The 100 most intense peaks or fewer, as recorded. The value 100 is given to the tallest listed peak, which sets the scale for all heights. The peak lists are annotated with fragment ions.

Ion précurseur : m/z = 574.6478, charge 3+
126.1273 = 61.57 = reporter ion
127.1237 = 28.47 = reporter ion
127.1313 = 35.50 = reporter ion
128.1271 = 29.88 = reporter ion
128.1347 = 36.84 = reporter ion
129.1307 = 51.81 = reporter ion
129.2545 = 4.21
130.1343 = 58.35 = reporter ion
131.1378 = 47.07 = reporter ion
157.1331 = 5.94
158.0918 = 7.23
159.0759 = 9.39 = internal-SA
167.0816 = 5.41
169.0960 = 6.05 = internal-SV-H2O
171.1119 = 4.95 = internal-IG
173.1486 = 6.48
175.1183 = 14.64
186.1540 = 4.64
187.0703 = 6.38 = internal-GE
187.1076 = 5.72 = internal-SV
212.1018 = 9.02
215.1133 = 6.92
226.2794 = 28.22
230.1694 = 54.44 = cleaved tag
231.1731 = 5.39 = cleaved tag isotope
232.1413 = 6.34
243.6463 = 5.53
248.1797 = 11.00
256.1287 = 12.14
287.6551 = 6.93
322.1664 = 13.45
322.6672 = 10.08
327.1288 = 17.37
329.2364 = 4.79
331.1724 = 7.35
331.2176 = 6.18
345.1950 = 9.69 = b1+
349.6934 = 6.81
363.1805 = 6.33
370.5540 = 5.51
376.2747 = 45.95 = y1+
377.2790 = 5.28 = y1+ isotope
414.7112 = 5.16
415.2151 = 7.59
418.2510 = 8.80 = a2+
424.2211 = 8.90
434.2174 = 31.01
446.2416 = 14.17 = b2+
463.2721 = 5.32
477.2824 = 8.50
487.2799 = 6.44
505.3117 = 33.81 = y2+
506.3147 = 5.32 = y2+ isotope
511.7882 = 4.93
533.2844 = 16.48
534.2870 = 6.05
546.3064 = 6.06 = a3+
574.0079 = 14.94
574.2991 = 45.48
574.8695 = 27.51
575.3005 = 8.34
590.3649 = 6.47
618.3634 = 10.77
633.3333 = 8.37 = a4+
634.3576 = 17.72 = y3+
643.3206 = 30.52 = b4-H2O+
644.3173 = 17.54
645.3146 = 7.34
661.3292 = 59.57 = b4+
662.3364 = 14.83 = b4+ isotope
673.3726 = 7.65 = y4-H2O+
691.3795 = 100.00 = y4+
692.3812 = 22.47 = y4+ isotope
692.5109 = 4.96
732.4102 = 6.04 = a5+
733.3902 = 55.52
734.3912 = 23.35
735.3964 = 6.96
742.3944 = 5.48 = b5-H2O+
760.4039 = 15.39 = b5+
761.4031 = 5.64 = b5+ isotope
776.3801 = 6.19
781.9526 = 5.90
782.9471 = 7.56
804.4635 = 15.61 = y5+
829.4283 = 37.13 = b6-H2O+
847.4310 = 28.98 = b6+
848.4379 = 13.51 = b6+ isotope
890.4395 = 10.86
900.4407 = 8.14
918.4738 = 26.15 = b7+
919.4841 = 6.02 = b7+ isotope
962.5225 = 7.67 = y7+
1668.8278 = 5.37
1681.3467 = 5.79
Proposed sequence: (+229.16)-DTQSVSAIGEEK(+229.16)
Assignment confidence: 0.99
Alternative assignments: nothing close
Mods: a TMT 6/10/11-plex tag on the N-terminus and a TMT 6/10/11-plex tag on K12; Chemical formula: C67[13C]8H126N16[15N]2O27; Calculated monoisotopic mass: 1720.9249 Da; Mass error: -1.9 ppm; Bond coverage: 10 of 11; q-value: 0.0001; Protein match: RNA-binding protein 28 (RBM28, Q9NW13); Protein's organism: Homo sapiens

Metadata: The sample was prepared from Homo sapiens. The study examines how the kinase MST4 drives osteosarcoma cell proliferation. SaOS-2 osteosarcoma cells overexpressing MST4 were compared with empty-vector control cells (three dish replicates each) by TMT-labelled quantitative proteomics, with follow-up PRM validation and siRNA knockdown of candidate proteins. Sample details: strain: SaOS-2; material: osteosarcoma cells; tmt mix: MST4 overexpression and empty vector control, three replicates each. The proteins had been digested by trypsin. Measured on Orbitrap Fusion (HCD).